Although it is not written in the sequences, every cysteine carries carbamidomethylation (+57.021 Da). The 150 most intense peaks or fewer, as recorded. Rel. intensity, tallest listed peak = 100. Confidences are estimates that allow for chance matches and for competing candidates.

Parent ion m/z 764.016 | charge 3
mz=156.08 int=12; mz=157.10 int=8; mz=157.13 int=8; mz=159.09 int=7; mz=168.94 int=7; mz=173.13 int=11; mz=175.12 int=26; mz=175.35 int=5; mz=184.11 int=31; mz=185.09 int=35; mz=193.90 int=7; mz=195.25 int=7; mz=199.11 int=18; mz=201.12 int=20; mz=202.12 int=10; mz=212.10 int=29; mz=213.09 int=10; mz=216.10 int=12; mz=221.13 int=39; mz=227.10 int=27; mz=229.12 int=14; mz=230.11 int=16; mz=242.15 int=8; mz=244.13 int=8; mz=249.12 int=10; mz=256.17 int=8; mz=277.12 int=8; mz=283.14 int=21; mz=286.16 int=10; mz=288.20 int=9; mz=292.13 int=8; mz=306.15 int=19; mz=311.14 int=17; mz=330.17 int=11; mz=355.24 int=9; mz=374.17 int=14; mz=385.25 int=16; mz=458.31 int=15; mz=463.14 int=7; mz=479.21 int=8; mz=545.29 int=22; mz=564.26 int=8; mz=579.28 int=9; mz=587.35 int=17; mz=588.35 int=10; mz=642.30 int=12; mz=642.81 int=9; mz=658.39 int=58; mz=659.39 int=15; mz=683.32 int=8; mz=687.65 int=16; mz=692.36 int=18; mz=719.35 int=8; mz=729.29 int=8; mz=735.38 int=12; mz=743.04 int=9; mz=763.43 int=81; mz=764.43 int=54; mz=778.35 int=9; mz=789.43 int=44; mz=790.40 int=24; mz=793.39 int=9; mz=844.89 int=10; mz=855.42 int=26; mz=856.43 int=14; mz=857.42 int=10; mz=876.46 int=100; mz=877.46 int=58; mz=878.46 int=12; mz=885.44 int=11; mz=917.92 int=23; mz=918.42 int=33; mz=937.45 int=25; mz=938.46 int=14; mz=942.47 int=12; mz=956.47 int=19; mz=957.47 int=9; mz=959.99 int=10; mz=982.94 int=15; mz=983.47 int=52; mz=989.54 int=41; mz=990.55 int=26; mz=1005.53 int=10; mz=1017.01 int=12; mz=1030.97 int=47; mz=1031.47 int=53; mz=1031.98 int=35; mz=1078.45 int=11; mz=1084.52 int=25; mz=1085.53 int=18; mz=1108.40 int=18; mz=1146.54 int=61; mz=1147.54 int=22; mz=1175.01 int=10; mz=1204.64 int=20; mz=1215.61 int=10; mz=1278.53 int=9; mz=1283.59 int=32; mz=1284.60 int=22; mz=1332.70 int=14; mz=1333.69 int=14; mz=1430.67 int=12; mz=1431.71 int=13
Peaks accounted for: 175.12 y1 | 288.20 y2 | 385.25 y3 | 545.29 y4 | 692.36 y5 | 855.42 y6 | 983.47 y7 | 1146.54 y8 | 1283.59 y9 | 642.30 y9^2 | 1430.67 y10 | 917.92 y13^2 | 1030.97 y15^2 | 230.11 b2 | 212.10 b2-H2O | 213.09 b2-NH3 | 202.12 a2 | 856.43 y6 M+1 | 918.42 y13^2 M+1 | 1031.47 y15^2 M+1 | 1031.98 y15^2 M+2 | 1147.54 y8 M+1 | 1284.60 y9 M+1
Best hit: QTPEFEQFHYQYFCPLR, very strong
Modified residues: only the fixed ones
Calculated monoisotopic mass: 2289.0313 Da
Explained intensity: 30%
Cleavages seen: 12 of 16

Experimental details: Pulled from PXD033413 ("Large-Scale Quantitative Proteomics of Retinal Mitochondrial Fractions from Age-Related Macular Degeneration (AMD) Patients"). Material from Homo sapiens was analysed. The sample: material: retinal pigment epithelium, organelle-enriched fraction; clinical group: no AMD (Minnesota Grading System stage 1). Protease for the digest: trypsin. Instrument for these spectra: Orbitrap Fusion Lumos.